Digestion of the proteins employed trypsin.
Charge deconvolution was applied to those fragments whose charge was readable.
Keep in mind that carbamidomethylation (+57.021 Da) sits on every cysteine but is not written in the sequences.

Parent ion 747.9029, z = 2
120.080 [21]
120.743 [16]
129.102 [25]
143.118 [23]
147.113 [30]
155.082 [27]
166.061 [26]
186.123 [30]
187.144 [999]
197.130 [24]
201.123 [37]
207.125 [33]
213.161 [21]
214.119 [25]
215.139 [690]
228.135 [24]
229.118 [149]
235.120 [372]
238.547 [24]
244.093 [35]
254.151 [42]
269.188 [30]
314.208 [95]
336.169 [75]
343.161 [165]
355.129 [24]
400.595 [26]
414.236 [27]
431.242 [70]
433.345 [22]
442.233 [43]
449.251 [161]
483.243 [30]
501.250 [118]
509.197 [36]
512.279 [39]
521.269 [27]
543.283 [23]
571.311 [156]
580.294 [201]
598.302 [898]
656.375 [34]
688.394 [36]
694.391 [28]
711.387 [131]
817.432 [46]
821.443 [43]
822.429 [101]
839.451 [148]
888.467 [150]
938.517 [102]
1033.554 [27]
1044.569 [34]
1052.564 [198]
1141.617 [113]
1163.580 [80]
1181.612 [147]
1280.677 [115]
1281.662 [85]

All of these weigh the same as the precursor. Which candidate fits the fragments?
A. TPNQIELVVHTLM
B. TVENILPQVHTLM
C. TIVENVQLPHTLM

C
Matches (b and y ions) = 1 for A, 3 for B and 10 for C.

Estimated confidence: almost certain
Peaks accounted for: 186.123: internal-NV-CO, 187.144: a(2), 197.130: b(2)-H2O, 201.123: internal-VE-CO, 207.125: internal-PH-CO, 213.161: internal-IV, 214.119: internal-NV, 215.139: b(2), 228.135: internal-VQ, 229.118: internal-VE, 235.120: internal-PH, 244.093: internal-EN, 314.208: b(3), 336.169: internal-PHT, 343.161: internal-VEN, 442.233: internal-VENV, 449.251: internal-LPHT, 483.243: y(4)-H2O, 501.250: y(4), 580.294: y(5)-H2O, 598.302: y(5), 711.387: y(6), 821.443: y(7)-H2O, 822.429: y(7)-NH3, 839.451: y(7), 938.517: y(8), 1052.564: y(9), 1163.580: y(10)-H2O, 1181.612: y(10), 1280.677: y(11)